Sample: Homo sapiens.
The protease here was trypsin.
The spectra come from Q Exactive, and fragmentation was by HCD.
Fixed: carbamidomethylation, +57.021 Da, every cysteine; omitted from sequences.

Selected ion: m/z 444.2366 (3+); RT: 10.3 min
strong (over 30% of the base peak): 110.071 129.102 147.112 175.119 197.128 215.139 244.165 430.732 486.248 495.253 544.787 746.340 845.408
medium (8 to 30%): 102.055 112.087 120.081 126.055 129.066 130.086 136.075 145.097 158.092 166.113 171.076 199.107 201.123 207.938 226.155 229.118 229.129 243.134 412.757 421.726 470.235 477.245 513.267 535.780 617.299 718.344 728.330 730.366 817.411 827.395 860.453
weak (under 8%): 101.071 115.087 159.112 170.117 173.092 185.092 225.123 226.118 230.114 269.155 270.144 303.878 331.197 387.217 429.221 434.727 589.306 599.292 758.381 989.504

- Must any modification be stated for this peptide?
  Nope.

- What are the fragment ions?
  147.112 y_1, 244.165 y_2, 331.197 y_3, 387.217 y_8(2+), 860.453 y_9, 430.732 y_9(2+), 989.504 y_10, 495.253 y_10(2+), 544.787 y_11(2+), 243.134 b_2, 129.102 y_1-H2O, 130.086 y_1-NH3, 226.155 y_2-H2O, 421.726 y_9-H2O(2+), 535.780 y_11-H2O(2+), 225.123 b_2-H2O, 102.055 a_1, 215.139 a_2, 145.097 internal-TA-CO, 173.092 internal-TA, 185.092 internal-SP, 201.123 internal-VE-CO, 229.118 internal-VE, 230.114 internal-GTA, 112.087 immonium R-NH3

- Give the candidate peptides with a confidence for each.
  EIVESGRGTASPK
Match confidence: 0.99

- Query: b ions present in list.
  b2.

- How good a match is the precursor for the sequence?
  Theoretical m/z = 444.2369, thus error = -0.7 ppm.

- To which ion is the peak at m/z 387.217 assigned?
  m/z 387.217 = y_8(2+); the last 8 residues (GRGTASPK), charge 2+.

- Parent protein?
  Huntingtin-interacting protein 1 (HIP1, O00291), residues 847 to 859.